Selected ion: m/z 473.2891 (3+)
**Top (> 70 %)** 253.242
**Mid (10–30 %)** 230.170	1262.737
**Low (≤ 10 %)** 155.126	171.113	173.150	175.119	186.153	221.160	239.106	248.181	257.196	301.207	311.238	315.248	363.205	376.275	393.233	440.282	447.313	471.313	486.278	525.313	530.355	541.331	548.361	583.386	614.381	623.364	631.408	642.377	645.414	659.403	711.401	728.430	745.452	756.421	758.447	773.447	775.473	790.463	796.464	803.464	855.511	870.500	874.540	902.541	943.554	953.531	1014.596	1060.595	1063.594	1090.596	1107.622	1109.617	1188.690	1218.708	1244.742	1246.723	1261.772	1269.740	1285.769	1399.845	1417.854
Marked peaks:
m/z 376.275: y(1)
m/z 447.313: y(2)
m/z 548.361: y(3)
m/z 645.414: y(4)
m/z 301.207: b(1)
m/z 659.403: b(4)
m/z 773.447: b(5)
m/z 870.500: b(6)
m/z 486.278: b(7)++
m/z 440.282: b(2)-NH3
m/z 541.331: b(3)-NH3
m/z 642.377: b(4)-NH3
m/z 756.421: b(5)-NH3
m/z 953.531: b(7)-H2O
m/z 631.408: a(4)
m/z 745.452: a(5)
m/z 1417.854: precursor
m/z 230.170: whole tag
Call: (tmt)-ARTTNPTAK(tmt)
Probability: 0.99
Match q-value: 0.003
From protein: Talin-1 (TLN1, Q9Y490)
Position in protein: 1514-1522
Precursor neutral mass: 1416.845 Da
Termini: one end was not made by the enzyme

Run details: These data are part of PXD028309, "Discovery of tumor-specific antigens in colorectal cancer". The specimen is from Homo sapiens. The study searches for MHC class I-presented tumor-specific antigens in colorectal cancer using a proteogenomic approach with personalized RNA-seq databases. Immunopeptidomes were profiled from colorectal cancer cell lines (four TMT-multiplexed technical replicates per line) and from patient tumors with matched normal adjacent tissue multiplexed in one run per patient. Enzymatic digestion was performed using trypsin. The instrument used was Orbitrap Exploris 480.